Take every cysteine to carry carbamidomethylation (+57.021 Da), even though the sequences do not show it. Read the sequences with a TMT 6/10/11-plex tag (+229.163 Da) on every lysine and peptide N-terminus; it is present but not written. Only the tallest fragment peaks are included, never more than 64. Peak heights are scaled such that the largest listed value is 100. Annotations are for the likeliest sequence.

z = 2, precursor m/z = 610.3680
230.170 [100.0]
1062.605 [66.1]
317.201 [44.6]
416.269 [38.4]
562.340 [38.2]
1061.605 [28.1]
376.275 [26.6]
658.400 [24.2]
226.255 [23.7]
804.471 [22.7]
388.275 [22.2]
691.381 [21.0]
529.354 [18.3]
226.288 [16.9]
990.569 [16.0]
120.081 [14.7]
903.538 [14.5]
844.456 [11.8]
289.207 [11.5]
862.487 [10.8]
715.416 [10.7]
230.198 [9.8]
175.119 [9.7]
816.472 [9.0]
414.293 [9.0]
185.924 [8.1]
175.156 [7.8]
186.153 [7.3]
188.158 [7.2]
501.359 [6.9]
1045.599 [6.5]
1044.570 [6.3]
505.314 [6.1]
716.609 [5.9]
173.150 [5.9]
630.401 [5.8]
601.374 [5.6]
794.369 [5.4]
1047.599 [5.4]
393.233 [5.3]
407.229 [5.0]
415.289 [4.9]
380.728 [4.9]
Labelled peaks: y1 +K 376.275, y2 +E 505.314, y3 +G 562.340, y4 +E 691.381, y5 +L 804.471, y6 +V 903.538, b1 +S 317.201, b2 +V 416.269, b3 +L 529.354, b4 +E 658.400, b5 +G 715.416, b6 +E 844.456, a1 289.207, a2 388.275, a3 501.359, a4 630.401, intact tag 230.170
Match: SVLEGEK
Confidence: 99%
Alternatives: none close
Modified residues: only the fixed ones | Molecular formula: C48[13C]8H96N10[15N]2O17 | Matched intensity: 58% | Backbone bonds with an ion: 6 of 6 | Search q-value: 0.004 | Species: Homo sapiens | Termini: one end was not made by the enzyme

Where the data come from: In terms of species, the sample is from Homo sapiens. Conditions of this sample: strain: SaOS-2; material: osteosarcoma cells; tmt mix: MST4 overexpression and empty vector control, three replicates each. Proteins were digested with trypsin. Run on Orbitrap Fusion, fragmented with HCD.